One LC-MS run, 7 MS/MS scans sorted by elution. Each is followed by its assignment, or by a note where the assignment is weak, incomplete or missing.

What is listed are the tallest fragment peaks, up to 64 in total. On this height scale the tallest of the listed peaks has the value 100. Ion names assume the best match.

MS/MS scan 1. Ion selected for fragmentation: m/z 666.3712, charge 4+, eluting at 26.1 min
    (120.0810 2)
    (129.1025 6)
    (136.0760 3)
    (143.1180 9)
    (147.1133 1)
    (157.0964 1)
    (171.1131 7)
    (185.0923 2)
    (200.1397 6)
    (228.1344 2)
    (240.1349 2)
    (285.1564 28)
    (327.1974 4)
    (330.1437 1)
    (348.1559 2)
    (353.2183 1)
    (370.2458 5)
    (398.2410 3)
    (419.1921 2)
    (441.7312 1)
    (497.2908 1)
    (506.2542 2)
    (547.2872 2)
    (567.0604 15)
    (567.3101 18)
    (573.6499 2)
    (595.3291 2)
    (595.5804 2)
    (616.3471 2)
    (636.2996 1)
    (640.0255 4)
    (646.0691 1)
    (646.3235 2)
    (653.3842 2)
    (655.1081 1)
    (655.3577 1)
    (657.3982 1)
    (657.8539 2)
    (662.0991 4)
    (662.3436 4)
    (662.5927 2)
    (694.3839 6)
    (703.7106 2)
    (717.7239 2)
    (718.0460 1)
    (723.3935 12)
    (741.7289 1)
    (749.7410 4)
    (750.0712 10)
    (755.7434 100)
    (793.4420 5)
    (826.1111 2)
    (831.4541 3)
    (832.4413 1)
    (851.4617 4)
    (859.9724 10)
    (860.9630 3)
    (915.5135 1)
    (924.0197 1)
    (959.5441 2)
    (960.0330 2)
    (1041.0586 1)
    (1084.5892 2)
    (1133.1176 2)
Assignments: 497.2908 -> y4 | 653.3842 -> y5 | 327.1974 -> y5^2 | 441.7312 -> y7^2 | 506.2542 -> y8^2 | 859.9724 -> y14^2 | 573.6499 -> y14^3 | 924.0197 -> y15^2 | 616.3471 -> y15^3 | 959.5441 -> y16^2 | 640.0255 -> y16^3 | 1041.0586 -> y17^2 | 694.3839 -> y17^3 | 1084.5892 -> y18^2 | 723.3935 -> y18^3 | 1133.1176 -> y19^2 | 755.7434 -> y19^3 | 793.4420 -> y20^3 | 595.3291 -> y20^4 | 831.4541 -> y21^3 | 171.1131 -> b2 | 285.1564 -> b3 | 398.2410 -> b4 | 851.4617 -> y14-NH3^2 | 915.5135 -> y15-NH3^2 | 143.1180 -> a2 | 370.2458 -> a4 | 157.0964 -> int(PS-CO) | 185.0923 -> int(PS) | 200.1397 -> int(AK) | 228.1344 -> int(LN) | 330.1437 -> int(PSY-H2O) | 348.1559 -> int(PSY) | 419.1921 -> int(PSYA) | 547.2872 -> int(PSYAK) | 136.0760 -> immonium Y | 595.5804 -> y20^4 M+1
Putative IDs:
- GLNLPSYAKPIVLREENDRPQPR, probability 99%
Protein: Aspartate-semialdehyde dehydrogenase (asd, Q6LXG0)

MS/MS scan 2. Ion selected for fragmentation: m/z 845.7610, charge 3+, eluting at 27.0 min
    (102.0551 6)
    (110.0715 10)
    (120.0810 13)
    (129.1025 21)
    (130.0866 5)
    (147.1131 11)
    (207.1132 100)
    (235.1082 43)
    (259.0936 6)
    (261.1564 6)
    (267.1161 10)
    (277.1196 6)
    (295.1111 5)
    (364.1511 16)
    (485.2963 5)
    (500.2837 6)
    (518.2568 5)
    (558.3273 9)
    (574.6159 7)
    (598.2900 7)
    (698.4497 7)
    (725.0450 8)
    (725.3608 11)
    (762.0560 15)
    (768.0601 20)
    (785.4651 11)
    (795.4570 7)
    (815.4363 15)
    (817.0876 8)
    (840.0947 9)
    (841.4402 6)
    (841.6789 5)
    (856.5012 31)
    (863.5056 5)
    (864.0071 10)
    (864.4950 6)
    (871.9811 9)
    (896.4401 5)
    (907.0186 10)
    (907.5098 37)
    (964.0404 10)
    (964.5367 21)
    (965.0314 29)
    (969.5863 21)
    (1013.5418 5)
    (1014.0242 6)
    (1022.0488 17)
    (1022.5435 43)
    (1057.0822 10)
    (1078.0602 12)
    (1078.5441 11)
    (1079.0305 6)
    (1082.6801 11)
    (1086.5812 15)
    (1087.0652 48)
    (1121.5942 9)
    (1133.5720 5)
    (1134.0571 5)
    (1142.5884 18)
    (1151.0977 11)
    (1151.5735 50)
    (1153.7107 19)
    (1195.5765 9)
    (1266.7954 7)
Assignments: 147.1131 -> y1 | 261.1564 -> y2 | 558.3273 -> y5 | 785.4651 -> y7 | 856.5012 -> y8 | 969.5863 -> y9 | 485.2963 -> y9^2 | 1082.6801 -> y10 | 1153.7107 -> y11 | 1266.7954 -> y12 | 863.5056 -> y16^2 | 907.0186 -> y17^2 | 964.5367 -> y18^2 | 1022.0488 -> y19^2 | 1086.5812 -> y20^2 | 1151.0977 -> y21^2 | 235.1082 -> b2 | 364.1511 -> b3 | 129.1025 -> y1-H2O | 130.0866 -> y1-NH3 | 1013.5418 -> y19-NH3^2 | 1078.0602 -> y20-NH3^2 | 1142.5884 -> y21-NH3^2 | 207.1132 -> a2 | 840.0947 -> precursor-NH3^3 | 259.0936 -> int(EE) | 277.1196 -> int(FE) | 102.0551 -> immonium E | 120.0810 -> immonium F | 864.0071 -> y16^2 M+1 | 965.0314 -> y18^2 M+1
Putative IDs:
- SFEEDDSSEDKIALIAARPSLNK, probability 99%
Protein: Conserved hypothetical archaeal protein (MMP1499, Q6LX53)

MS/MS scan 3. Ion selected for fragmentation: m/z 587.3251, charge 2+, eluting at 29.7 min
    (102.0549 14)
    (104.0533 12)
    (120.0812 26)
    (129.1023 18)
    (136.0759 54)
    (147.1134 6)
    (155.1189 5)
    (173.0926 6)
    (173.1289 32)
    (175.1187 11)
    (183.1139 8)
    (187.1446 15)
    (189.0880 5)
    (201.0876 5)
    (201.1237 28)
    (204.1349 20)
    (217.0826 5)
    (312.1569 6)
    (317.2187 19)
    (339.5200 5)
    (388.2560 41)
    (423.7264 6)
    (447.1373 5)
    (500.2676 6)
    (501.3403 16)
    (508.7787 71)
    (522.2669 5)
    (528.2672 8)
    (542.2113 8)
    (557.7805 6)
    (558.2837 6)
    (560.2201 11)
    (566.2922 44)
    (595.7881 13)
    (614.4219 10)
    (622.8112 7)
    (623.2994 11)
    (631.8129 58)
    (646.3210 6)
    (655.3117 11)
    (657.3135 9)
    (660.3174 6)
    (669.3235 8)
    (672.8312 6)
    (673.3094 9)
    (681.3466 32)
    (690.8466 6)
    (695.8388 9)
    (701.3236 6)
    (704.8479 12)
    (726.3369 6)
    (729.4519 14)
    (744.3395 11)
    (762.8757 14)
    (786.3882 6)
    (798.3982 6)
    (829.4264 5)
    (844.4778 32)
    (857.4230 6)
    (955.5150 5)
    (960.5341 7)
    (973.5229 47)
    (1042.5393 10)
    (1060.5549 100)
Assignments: 147.1134 -> y1 | 204.1349 -> y2 | 317.2187 -> y3 | 388.2560 -> y4 | 501.3403 -> y5 | 614.4219 -> y6 | 729.4519 -> y7 | 844.4778 -> y8 | 973.5229 -> y9 | 1060.5549 -> y10 | 201.1237 -> b2 | 560.2201 -> b5 | 673.3094 -> b6 | 786.3882 -> b7 | 857.4230 -> b8 | 129.1023 -> y1-H2O | 955.5150 -> y9-H2O | 1042.5393 -> y10-H2O | 522.2669 -> y10-NH3^2 | 183.1139 -> b2-H2O | 312.1569 -> b3-H2O | 542.2113 -> b5-H2O | 173.1289 -> a2 | 829.4264 -> a8 | 189.0880 -> int(SE-CO) | 217.0826 -> int(SE) | 447.1373 -> int(SEDD) | 102.0549 -> immonium E
Putative IDs:
- ISEDDLIALGK, probability 99%
Protein: Radical-activating enzyme (act, Q6LZP4)

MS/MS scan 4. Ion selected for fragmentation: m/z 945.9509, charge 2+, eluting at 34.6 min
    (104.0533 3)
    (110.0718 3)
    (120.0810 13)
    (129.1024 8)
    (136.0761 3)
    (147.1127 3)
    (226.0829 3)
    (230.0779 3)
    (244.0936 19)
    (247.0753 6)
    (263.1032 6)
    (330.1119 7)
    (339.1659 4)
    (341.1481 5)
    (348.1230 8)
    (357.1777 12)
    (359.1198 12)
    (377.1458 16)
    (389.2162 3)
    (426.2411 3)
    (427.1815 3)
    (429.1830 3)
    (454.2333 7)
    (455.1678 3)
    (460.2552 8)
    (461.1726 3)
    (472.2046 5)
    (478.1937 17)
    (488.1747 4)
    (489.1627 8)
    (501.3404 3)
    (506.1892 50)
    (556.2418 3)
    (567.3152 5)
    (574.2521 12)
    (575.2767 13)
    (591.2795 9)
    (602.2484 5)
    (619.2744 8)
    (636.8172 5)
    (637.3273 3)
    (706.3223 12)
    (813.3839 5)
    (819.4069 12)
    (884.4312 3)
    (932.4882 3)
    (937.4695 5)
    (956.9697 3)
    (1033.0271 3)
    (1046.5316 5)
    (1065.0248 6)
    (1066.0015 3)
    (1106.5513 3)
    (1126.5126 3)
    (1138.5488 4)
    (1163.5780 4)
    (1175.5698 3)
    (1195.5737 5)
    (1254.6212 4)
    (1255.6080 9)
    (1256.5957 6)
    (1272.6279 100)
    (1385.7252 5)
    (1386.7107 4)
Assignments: 147.1127 -> y1 | 389.2162 -> y3 | 460.2552 -> y4 | 575.2767 -> y5 | 706.3223 -> y6 | 819.4069 -> y7 | 932.4882 -> y8 | 1046.5316 -> y9 | 1175.5698 -> y10 | 1272.6279 -> y11 | 636.8172 -> y11^2 | 1385.7252 -> y12 | 263.1032 -> b2 | 377.1458 -> b3 | 506.1892 -> b4 | 619.2744 -> b5 | 129.1024 -> y1-H2O | 1254.6212 -> y11-H2O | 1255.6080 -> y11-NH3 | 488.1747 -> b4-H2O | 489.1627 -> b4-NH3 | 602.2484 -> b5-NH3 | 478.1937 -> a4 | 591.2795 -> a5 | 226.0829 -> int(NE-H2O) | 230.0779 -> int(DN) | 244.0936 -> int(NE) | 247.0753 -> int(MD) | 339.1659 -> int(NEI-H2O) | 341.1481 -> int(PEN) | 357.1777 -> int(NEI) | 359.1198 -> int(DNE) | 454.2333 -> int(NEIP) | 472.2046 -> int(DNEI) | 567.3152 -> int(PENIL) | 104.0533 -> immonium M | 120.0810 -> immonium F
Putative IDs:
- FDNEIPENILMDANQK, probability 99%

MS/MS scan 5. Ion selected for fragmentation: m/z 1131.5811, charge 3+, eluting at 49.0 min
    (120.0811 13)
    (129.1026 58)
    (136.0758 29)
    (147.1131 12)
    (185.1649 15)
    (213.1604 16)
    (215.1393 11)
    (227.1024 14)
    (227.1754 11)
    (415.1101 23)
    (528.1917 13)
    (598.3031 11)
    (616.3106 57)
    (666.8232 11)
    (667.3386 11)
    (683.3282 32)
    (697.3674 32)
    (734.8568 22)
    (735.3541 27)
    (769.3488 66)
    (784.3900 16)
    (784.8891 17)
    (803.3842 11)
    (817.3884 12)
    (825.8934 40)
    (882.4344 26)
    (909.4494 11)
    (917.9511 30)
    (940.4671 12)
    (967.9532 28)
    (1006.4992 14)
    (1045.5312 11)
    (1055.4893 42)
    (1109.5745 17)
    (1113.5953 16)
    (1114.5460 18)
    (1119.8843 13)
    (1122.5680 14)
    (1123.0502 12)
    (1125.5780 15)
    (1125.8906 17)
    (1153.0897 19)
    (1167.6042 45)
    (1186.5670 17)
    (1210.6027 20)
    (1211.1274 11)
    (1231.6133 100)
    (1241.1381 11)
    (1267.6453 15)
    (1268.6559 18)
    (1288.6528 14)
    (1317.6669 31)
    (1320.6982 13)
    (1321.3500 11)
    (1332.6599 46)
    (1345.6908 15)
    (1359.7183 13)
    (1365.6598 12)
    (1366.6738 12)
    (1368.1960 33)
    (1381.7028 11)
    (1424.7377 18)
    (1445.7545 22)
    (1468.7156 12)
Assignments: 1006.4992 -> y10 | 1231.6133 -> y12 | 616.3106 -> y12^2 | 1332.6599 -> y13 | 666.8232 -> y13^2 | 1445.7545 -> y14 | 598.3031 -> b5 | 697.3674 -> b6 | 940.4671 -> b8 | 1055.4893 -> b9 | 1365.6598 -> b12 | 683.3282 -> b12^2 | 769.3488 -> b14^2 | 825.8934 -> b15^2 | 882.4344 -> b16^2 | 917.9511 -> b17^2 | 1268.6559 -> y13-CH4SO | 817.3884 -> b15-NH3^2 | 909.4494 -> b17-NH3^2 | 1125.5780 -> precursor-H2O^3 | 1125.8906 -> precursor-NH3^3 | 185.1649 -> int(LV-CO) | 213.1604 -> int(LV) | 215.1393 -> int(LT) | 227.1754 -> int(LL) | 120.0811 -> immonium F | 1366.6738 -> b12 M+1
Putative IDs:
- HAFELVENDPNVDGLLAILTPQGM[Oxidation]TDALGVAR, probability 90%
Protein: acetate--CoA ligase (ADP-forming) (acd, Q6M0L7)

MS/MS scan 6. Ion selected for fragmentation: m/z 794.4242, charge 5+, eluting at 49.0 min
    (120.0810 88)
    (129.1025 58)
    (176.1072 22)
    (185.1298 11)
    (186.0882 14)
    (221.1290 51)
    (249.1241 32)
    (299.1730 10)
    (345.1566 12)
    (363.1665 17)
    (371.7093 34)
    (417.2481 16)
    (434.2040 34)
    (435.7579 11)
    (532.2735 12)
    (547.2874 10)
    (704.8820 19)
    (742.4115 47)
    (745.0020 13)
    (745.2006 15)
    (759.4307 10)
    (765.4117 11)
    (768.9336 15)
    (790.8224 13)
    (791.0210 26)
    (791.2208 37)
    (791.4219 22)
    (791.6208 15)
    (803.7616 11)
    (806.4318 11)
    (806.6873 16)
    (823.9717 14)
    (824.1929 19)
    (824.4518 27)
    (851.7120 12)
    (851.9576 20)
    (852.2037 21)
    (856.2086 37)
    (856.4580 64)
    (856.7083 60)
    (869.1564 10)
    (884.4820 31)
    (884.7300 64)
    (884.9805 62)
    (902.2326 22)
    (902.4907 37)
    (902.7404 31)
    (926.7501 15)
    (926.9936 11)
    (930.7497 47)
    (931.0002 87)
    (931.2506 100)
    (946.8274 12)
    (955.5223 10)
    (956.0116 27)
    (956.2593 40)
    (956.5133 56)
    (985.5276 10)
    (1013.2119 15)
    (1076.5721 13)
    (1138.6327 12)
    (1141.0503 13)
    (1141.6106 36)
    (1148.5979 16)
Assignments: 417.2481 -> y4 | 532.2735 -> y5 | 742.4115 -> y7 | 371.7093 -> y7^2 | 435.7579 -> y8^2 | 985.5276 -> y9 | 1148.5979 -> y10 | 704.8820 -> y12^2 | 768.9336 -> y13^2 | 955.5223 -> y16^2 | 1076.5721 -> y18^2 | 803.7616 -> y20^3 | 249.1241 -> b2 | 363.1665 -> b3 | 434.2040 -> b4 | 547.2874 -> b5 | 129.1025 -> y1-H2O | 345.1566 -> b3-H2O | 221.1290 -> a2 | 790.8224 -> precursor-H2O^5 | 791.0210 -> precursor-NH3^5 | 299.1730 -> int(NAI) | 120.0810 -> immonium F | 791.2208 -> precursor-NH3^5 M+1 | 791.4219 -> precursor-NH3^5 M+2 | 791.6208 -> precursor-NH3^5 M+3
Putative IDs:
- FTNAIEAGKSLNEAIKEEIEMIKFIYDKPIDAQAK, probability 90%
Protein: DUF2193 domain-containing protein (MMP0961, Q6LYM9)

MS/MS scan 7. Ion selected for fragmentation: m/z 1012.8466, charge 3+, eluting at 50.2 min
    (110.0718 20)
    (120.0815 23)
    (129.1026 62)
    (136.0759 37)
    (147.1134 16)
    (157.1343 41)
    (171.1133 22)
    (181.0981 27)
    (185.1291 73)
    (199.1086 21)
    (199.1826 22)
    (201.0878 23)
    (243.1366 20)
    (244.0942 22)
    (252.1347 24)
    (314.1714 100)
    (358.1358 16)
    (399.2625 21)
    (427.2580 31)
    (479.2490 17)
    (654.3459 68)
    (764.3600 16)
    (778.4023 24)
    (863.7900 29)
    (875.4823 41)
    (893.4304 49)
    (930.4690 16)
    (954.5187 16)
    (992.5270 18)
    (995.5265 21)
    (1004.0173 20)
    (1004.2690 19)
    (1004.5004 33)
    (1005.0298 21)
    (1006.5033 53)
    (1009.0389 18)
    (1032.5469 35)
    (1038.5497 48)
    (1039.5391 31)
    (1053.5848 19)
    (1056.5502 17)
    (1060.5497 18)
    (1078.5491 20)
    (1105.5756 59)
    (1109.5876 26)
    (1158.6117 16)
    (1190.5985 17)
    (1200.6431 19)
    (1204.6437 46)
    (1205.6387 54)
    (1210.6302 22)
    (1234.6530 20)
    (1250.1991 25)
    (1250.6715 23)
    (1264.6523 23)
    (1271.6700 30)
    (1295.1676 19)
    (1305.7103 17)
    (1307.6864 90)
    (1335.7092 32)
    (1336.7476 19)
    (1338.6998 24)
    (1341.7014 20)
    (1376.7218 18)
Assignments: 147.1134 -> y1 | 479.2490 -> y5 | 778.4023 -> y8 | 893.4304 -> y9 | 1006.5033 -> y10 | 1105.5756 -> y11 | 1204.6437 -> y12 | 201.0878 -> b2 | 764.3600 -> b7 | 129.1026 -> y1-H2O | 136.0759 -> immonium Y | 1205.6387 -> y12 M+1
Putative IDs:
- EAYGETLAELGEVNENIVVLDADLSGSTK, probability 45%
- EAYGETLAEIGEVNENIVVLDADLSGSTK, probability 45%

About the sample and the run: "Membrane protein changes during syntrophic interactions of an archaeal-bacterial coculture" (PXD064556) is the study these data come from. The study covers Nitratidesulfovibrio vulgaris str. Hildenborough and Methanococcus maripaludis S2. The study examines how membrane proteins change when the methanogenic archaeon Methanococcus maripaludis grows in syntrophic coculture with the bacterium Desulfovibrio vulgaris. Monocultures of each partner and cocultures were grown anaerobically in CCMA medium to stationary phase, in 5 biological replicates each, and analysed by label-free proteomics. Recorded for this sample: treatment: monoculture; material: whole cells; medium: CCMA medium, anaerobic, 37 °C; time: stationary phase. The protease used was trypsin. The fragmentation method was HCD, and the measurements were made on Orbitrap Exploris 480.